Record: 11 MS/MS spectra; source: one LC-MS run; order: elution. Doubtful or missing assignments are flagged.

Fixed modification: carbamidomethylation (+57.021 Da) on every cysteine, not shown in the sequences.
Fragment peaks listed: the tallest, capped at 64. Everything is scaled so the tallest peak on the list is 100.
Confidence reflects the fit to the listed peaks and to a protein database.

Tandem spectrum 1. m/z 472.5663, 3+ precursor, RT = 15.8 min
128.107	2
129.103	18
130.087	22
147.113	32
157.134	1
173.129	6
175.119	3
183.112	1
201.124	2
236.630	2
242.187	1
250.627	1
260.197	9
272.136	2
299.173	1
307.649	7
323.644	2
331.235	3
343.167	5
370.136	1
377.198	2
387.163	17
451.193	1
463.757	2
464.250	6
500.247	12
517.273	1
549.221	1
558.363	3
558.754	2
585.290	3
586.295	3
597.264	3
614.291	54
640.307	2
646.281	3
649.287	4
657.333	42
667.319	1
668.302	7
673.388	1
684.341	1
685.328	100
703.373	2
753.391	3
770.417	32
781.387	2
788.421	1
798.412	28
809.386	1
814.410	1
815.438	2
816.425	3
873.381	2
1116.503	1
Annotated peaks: y1+ 147.113, y5+ 649.287, y7+ 873.381, y10+ 1116.503, y10++ 558.754, b2+ 201.124, y1-H2O+ 129.103, y1-NH3+ 130.087, y5-CH4SO+ 585.290, y7-CH4SO+ 809.386, b2-H2O+ 183.112, a2+ 173.129
Rank 1: VTVGSVSHPM(ox)EEK, 90%
Measured neutral mass: 1414.677 Da
Further peaks fit a co-eluting peptide: RDDLNAIK, charge 2, m/z 472.76; its peaks: y2+ 260.197, b2+ 272.136, y3+ 331.235, b3+ 387.163, b4+ 500.247, y5+ 558.363, b5+ 614.291, y6+ 673.388, b6+ 685.328, y7+ 788.421, b7+ 798.412

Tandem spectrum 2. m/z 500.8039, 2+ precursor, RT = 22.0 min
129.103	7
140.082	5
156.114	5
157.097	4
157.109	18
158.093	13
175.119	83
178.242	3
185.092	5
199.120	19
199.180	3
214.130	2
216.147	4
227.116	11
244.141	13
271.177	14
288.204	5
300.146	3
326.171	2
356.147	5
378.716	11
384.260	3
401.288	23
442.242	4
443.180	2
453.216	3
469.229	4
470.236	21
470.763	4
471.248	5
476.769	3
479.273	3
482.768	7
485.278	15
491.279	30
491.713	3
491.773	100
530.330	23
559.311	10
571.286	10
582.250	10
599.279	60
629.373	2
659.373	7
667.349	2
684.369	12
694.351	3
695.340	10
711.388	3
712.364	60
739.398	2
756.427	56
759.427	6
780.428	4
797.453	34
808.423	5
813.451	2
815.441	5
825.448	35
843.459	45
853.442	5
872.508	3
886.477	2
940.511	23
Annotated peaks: none made
Rank 1: no confident match
Measured neutral mass: 999.593 Da
Part of the spectrum fits: RSPEELIR, charge 2, m/z 500.28; its peaks: y1+ 175.119, b2+ 244.141, y2+ 288.204, y3+ 401.288, b4+ 470.236, y4+ 530.330, b5+ 599.279, y5+ 659.373, b6+ 712.364, y6+ 756.427, b7+ 825.448, y7+ 843.459

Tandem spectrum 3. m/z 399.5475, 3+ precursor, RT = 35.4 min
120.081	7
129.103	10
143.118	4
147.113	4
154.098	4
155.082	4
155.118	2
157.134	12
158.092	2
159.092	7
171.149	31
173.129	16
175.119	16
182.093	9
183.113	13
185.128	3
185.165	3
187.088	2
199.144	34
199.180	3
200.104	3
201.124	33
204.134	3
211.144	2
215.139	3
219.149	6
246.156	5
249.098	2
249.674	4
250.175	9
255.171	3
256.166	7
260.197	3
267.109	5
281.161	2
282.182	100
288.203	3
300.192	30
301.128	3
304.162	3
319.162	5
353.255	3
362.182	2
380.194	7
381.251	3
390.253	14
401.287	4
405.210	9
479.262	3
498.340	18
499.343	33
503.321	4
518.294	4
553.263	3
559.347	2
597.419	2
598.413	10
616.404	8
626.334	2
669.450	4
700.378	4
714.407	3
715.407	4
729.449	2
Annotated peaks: y1+ 175.119, y2+ 304.162, y3+ 405.210, y4+ 518.294, b2+ 267.109, b3+ 380.194, b4+ 479.262, y1-NH3+ 158.092, b2-H2O+ 249.098, b3-H2O+ 362.182
Rank 1: EHLVAELTER, 90%
Measured neutral mass: 1195.621 Da

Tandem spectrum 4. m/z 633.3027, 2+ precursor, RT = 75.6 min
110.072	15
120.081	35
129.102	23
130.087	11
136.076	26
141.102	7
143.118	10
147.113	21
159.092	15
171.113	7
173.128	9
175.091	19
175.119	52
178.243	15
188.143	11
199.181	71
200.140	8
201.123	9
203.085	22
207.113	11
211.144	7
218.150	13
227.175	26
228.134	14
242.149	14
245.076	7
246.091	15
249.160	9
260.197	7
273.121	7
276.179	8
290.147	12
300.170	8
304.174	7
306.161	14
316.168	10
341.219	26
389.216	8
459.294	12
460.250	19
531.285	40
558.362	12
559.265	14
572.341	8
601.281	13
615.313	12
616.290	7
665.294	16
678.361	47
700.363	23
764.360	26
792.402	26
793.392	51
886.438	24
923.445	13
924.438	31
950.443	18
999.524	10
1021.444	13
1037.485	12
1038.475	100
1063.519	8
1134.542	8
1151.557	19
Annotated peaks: y1+ 175.119, y2+ 290.147, y3+ 389.216, y5+ 665.294, y6+ 764.360, y7+ 950.443, y8+ 1063.519, b2+ 203.085, b3+ 316.168, y2-NH3+ 273.121, y6-CH4SO+ 700.363, y7-CH4SO+ 886.438, y8-CH4SO+ 999.524, y9-NH3++ 559.265, a2+ 175.091, W immonium 159.092
Rank 1: MALWVM(ox)EVDR, 99%
Measured neutral mass: 1264.591 Da
Further peaks fit a co-eluting peptide: ILNMNFAAVDR, charge 2, m/z 632.33; its peaks: b2+ 227.175, b3+ 341.219, y4+ 460.250, y5+ 531.285, y6+ 678.361, y7+ 792.402, y8+ 923.445, y9+ 1037.485

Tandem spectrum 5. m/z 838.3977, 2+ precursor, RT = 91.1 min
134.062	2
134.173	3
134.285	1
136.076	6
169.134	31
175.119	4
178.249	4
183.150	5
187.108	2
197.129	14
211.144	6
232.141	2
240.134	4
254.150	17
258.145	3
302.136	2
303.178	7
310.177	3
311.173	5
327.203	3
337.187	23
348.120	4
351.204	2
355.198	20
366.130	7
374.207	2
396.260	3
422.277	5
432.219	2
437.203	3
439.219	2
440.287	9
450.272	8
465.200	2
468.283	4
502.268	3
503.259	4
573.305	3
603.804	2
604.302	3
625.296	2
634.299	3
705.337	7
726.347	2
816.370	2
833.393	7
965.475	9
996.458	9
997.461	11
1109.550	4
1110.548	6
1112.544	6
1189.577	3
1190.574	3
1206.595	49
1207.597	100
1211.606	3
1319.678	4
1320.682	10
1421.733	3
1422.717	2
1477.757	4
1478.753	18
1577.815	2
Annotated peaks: y3+ 439.219, y4+ 625.296, y5+ 726.347, y8+ 965.475, y9+ 1112.544, y10+ 1211.606, b3+ 366.130, b4+ 465.200, y2-H2O+ 258.145, b3-H2O+ 348.120, a4+ 437.203, Y immonium 136.076
Rank 1: YSDVVFPAATWYEK, 90%
Measured neutral mass: 1674.781 Da

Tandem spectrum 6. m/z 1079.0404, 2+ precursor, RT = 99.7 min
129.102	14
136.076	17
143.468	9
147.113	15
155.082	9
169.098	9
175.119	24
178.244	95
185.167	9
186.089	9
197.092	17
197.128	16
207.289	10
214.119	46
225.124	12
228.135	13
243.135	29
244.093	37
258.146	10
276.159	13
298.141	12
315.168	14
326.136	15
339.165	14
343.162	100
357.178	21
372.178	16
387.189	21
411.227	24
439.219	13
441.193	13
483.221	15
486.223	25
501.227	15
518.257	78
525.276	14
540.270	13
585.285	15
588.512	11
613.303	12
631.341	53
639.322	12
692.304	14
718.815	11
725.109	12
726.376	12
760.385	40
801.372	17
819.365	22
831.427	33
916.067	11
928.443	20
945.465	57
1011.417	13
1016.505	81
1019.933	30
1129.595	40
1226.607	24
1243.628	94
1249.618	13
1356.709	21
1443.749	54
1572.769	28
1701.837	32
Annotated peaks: y1+ 147.113, y2+ 276.159, y4+ 518.257, y5+ 631.341, y6+ 760.385, y7+ 831.427, y8+ 945.465, y9+ 1016.505, y10+ 1129.595, y11+ 1243.628, y12+ 1356.709, y13+ 1443.749, y14+ 1572.769, y15+ 1701.837, b2+ 214.119, b3+ 343.162, b5+ 585.285, b7+ 801.372, y1-H2O+ 129.102, y2-H2O+ 258.146, y3-NH3+ 387.189, y4-NH3+ 501.227, y8-NH3+ 928.443, y11-NH3+ 1226.607, y11-H2O++ 613.303, b2-NH3+ 197.092, b3-NH3+ 326.136, b4-NH3+ 439.219, a3+ 315.168, int. AN 186.089, int. EL-H2O 225.124, int. IN 228.135, int. EL 243.135, int. NE 244.093, int. NEL-H2O 339.165, int. NEL 357.178, int. ELE 372.178, int. NELE 486.223
Rank 1: VNELEESINLANAEINQEK, 99%
Measured neutral mass: 2156.066 Da

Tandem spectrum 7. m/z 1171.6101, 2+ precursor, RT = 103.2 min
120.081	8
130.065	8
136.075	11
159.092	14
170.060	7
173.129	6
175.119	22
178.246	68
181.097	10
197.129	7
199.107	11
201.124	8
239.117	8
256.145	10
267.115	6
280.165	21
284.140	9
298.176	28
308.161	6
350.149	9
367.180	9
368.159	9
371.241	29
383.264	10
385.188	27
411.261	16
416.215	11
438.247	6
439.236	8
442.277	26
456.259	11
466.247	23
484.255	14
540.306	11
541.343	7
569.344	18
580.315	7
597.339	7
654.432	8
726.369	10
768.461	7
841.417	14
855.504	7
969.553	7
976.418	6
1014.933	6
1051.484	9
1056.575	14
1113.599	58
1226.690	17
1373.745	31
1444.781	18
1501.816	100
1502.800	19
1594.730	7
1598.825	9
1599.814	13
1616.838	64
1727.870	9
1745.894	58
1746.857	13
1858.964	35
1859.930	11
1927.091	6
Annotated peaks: y1+ 175.119, y3+ 371.241, y4+ 442.277, y5+ 541.343, y6+ 654.432, y7+ 768.461, y8+ 855.504, y9+ 969.553, y10+ 1056.575, y11+ 1113.599, y12+ 1226.690, y13+ 1373.745, y14+ 1444.781, y15+ 1501.816, y16+ 1616.838, y17+ 1745.894, y18+ 1858.964, b2+ 284.140, b3+ 385.188, b4+ 484.255, b5+ 597.339, b6+ 726.369, b7+ 841.417, y16-H2O+ 1598.825, y16-NH3+ 1599.814, y17-H2O+ 1727.870, b3-H2O+ 367.180, b4-H2O+ 466.247, a2+ 256.145, a4+ 456.259, a5+ 569.344, int. TV-CO 173.129, int. PT-H2O 181.097, int. PV 197.129, int. PT 199.107, int. TV 201.124, int. PTV-H2O 280.165, int. PTV 298.176, int. PTVI 411.261, int. PTVIE 540.306, F immonium 120.081, W immonium 159.092
Rank 1: WPTVIEDGAFIGSNSNLVAPVR, 99%
Measured neutral mass: 2341.206 Da

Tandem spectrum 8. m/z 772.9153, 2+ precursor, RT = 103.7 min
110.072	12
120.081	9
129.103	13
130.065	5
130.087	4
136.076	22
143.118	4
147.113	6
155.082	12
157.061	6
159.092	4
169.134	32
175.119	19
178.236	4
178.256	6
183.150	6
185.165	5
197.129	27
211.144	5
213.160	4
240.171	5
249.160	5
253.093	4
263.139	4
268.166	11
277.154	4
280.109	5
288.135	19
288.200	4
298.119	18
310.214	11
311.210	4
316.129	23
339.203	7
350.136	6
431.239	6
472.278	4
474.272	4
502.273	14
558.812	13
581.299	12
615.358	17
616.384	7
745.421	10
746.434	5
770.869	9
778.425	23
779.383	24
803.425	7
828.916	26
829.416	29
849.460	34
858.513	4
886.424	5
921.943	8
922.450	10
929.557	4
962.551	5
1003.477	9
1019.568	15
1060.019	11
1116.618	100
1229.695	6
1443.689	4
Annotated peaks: y1+ 175.119, y4+ 431.239, y5+ 502.273, y6+ 615.358, y7+ 778.425, y8+ 849.460, y9+ 962.551, y10+ 1019.568, y11+ 1116.618, y11++ 558.812, y12+ 1229.695, b2+ 316.129, b2-H2O+ 298.119, a2+ 288.135, int. PG 155.082, int. LP-CO 183.150, int. LP 211.144, int. YL-CO 249.160, int. LPG 268.166, int. YL 277.154, int. PGIA 339.203, Y immonium 136.076, W immonium 159.092
Rank 1: EWLPGIAYLAGQAR, 99%
Measured neutral mass: 1543.816 Da

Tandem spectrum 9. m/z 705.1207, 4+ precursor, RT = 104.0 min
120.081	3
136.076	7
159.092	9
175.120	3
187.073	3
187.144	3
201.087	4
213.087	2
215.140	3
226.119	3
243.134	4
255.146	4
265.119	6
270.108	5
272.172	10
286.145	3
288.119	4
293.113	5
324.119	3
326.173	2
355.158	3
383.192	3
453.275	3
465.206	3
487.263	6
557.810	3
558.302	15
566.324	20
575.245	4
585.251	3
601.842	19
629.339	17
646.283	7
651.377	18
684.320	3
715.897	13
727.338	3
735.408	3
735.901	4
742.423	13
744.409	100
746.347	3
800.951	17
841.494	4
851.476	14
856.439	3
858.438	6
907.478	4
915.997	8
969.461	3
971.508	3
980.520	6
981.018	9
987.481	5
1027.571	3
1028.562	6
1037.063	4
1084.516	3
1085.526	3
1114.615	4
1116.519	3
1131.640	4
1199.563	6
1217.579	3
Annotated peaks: y1+ 175.120, y2+ 272.172, y8++ 453.275, y10+ 1131.640, y10++ 566.324, y11++ 601.842, y12++ 651.377, y13++ 715.897, y14++ 744.409, y15++ 800.951, y16++ 851.476, y17++ 915.997, y18++ 980.520, y19++ 1037.063, b2+ 293.113, b6+ 575.245, b7+ 646.283, b9+ 858.438, b10+ 987.481, b11+ 1116.519, b12+ 1217.579, y2-NH3+ 255.146, y10-NH3+ 1114.615, y10-NH3++ 557.810, y14-H2O++ 735.408, y14-NH3++ 735.901, y17-NH3++ 907.478, y18-H2O++ 971.508, b8-H2O+ 727.338, b10-H2O+ 969.461, b12-H2O+ 1199.563, a2+ 265.119, int. EG 187.073, int. TL-CO 187.144, int. TL 215.140, int. PGA 226.119, int. LE 243.134, int. PEV 326.173, Y immonium 136.076, y18++ 13C 981.018
Rank 1: YEGPGAAVLEETLGEVAPEVLAGHRPR, 99%
Measured neutral mass: 2816.454 Da

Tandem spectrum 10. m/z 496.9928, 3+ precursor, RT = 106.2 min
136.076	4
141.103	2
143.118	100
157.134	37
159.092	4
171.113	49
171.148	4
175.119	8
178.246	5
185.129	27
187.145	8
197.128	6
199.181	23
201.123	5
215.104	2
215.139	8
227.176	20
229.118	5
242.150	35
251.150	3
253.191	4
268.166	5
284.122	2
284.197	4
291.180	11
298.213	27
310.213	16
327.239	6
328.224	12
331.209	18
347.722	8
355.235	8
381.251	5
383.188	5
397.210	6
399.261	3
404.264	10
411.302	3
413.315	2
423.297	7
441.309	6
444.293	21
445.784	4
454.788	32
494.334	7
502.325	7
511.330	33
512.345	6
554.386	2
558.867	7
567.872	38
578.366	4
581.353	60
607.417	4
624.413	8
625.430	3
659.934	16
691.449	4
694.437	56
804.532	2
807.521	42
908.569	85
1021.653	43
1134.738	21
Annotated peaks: y1+ 175.119, y3+ 331.209, y4+ 444.293, y5+ 581.353, y5++ 291.180, y6+ 694.437, y6++ 347.722, y7+ 807.521, y7++ 404.264, y8+ 908.569, y8++ 454.788, y9+ 1021.653, y9++ 511.330, y10+ 1134.738, y10++ 567.872, y11++ 624.413, y12++ 659.934, b2+ 171.113, b3+ 242.150, b4+ 355.235, y8-H2O++ 445.784, y9-H2O++ 502.325, y10-H2O++ 558.867, a2+ 143.118, a4+ 327.239, int. AI-CO 157.134, int. AI 185.129, int. LT-CO 187.145, int. LT-H2O 197.128, int. IL-CO 199.181, int. LT 215.139, int. IL 227.176, int. LH 251.150, int. VAI 284.197, int. AIL 298.213, int. LLT-H2O 310.213, int. LLT 328.224, int. ILLT 441.309
Rank 1: AVAILLTLLHLGVR, 99%
Measured neutral mass: 1487.957 Da

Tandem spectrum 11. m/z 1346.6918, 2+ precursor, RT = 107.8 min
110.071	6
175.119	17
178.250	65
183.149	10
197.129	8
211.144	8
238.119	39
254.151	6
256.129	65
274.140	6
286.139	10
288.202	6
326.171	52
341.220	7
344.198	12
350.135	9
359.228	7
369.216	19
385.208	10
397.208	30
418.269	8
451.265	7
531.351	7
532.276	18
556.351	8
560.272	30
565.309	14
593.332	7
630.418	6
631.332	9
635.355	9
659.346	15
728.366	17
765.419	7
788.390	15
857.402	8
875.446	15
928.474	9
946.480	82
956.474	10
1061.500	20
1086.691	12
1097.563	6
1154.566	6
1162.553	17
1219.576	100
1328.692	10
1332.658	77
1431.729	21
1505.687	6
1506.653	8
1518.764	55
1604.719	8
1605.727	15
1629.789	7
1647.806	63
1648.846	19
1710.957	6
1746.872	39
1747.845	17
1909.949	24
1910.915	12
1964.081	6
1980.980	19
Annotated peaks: y1+ 175.119, y2+ 288.202, y3+ 451.265, y4+ 565.309, y5+ 728.366, y6+ 875.446, y8+ 1061.500, y9+ 1162.553, y10+ 1219.576, y11+ 1332.658, y12+ 1431.729, y13+ 1518.764, y14+ 1647.806, y16+ 1909.949, y17+ 1980.980, b3+ 274.140, b9+ 946.480, b17+ 1746.872, y14-H2O+ 1629.789, b3-H2O+ 256.129, b4-H2O+ 369.216, b8-H2O+ 765.419, b9-H2O+ 928.474, int. LP-CO 183.149, int. LP 211.144, int. PLD 326.171, int. DAY 350.135, int. PLDA 397.208, int. PLDAY 560.272
Rank 1: ATTLPLDAYVESVIGTDAFYNYIR, 90%
Measured neutral mass: 2691.369 Da

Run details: The sample was prepared from Moorella thermoacetica ATCC 39073. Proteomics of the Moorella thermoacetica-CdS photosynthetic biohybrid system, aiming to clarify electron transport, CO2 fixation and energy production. Conditions of this sample: strain: ATCC 39073. Digestion enzyme: trypsin. The instrument in this experiment was Orbitrap Fusion Lumos; ions were fragmented by HCD.